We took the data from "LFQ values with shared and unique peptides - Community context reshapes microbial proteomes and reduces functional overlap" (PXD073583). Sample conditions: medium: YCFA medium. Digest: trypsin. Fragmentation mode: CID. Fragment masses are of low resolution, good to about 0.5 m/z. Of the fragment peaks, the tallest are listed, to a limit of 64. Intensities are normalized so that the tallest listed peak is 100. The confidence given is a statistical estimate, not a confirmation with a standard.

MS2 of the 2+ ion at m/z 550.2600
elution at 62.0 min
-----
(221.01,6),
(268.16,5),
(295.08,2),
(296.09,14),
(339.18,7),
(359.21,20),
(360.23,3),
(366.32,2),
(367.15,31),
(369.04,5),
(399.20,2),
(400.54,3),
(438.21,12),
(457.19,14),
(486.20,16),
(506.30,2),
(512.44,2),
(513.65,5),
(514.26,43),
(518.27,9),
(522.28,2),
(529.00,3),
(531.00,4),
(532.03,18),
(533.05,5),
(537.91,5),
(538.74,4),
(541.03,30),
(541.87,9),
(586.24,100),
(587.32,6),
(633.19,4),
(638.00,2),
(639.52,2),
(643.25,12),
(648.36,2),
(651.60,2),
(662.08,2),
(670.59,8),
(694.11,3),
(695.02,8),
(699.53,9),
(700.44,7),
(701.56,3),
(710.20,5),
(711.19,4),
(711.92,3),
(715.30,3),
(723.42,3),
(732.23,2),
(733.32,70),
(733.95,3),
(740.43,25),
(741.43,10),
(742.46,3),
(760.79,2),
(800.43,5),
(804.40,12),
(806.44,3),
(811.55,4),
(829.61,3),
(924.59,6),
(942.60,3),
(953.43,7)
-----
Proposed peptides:
1. [-17.0265]-QLAAFEYM[+15.9949]K [99%]
Modifications: cyclisation to pyroglutamate on the N-terminus and oxidation on M8 | Calculated mass: 1098.5056 Da | Mass error: -0.1 ppm | Explained intensity: 58% | Protein's organism: Butyrivibrio fibrisolvens | Stretches of unproven order: Q1-L2
Fragment ions: 457.19 = y3 | 586.24 = y4 | 733.32 = y5 | 804.40 = y6 | 438.21 = y7^2+ | 296.09 = b3 | 367.15 = b4 | 514.26 = b5 | 643.25 = b6 | 806.44 = b7 | 953.43 = b8 | 715.30 = y5-18 | 268.16 = a3 | 339.18 = a4 | 541.03 = p-18^2+ | 587.32 = y4 isotope